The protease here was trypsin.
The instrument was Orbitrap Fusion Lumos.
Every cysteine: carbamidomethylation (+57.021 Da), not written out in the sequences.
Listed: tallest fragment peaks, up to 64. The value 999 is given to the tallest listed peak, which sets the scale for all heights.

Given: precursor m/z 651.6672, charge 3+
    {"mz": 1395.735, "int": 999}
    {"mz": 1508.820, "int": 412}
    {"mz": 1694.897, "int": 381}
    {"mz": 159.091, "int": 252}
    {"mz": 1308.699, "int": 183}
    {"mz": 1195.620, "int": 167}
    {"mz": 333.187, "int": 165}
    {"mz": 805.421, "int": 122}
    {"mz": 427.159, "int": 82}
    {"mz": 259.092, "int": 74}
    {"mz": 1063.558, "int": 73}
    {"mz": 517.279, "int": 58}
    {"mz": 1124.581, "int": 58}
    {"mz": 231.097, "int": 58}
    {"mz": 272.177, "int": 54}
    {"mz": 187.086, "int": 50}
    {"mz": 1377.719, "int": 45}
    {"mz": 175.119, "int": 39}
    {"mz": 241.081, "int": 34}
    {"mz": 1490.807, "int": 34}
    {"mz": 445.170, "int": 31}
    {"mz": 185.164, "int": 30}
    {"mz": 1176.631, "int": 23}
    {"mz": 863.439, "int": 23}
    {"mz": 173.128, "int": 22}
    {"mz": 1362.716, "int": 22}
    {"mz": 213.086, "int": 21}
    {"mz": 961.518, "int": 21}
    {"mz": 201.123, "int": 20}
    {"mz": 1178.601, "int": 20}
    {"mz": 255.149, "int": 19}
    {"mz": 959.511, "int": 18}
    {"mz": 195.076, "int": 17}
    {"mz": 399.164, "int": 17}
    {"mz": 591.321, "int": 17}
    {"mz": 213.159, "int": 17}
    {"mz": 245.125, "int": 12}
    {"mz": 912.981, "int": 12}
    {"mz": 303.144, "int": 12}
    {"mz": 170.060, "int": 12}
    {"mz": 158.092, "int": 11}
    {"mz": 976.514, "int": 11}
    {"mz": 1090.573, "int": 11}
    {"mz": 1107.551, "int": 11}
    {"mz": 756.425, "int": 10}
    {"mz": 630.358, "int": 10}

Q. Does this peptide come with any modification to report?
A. No, none to report.

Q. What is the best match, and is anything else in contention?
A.
#1 EEWISLAYRPFLDASR | 0.99

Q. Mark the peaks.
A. 158.092 [y1-NH3], 159.091 [immonium W], 173.128 [internal IS-CO], 175.119 [y1], 201.123 [internal IS], 231.097 [a2], 241.081 [b2-H2O], 245.125 [y2-NH3], 259.092 [b2], 333.187 [y3], 427.159 [b3-H2O], 445.170 [b3], 805.421 [y7], 961.518 [y8], 1107.551 [y9-NH3], 1124.581 [y9], 1178.601 [y10-NH3], 1195.620 [y10], 1308.699 [y11], 1377.719 [y12-H2O], 1395.735 [y12], 1490.807 [y13-H2O], 1508.820 [y13], 1694.897 [y14]

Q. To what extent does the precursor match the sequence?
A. Theoretical m/z = 651.6670, thus error = +0.3 ppm.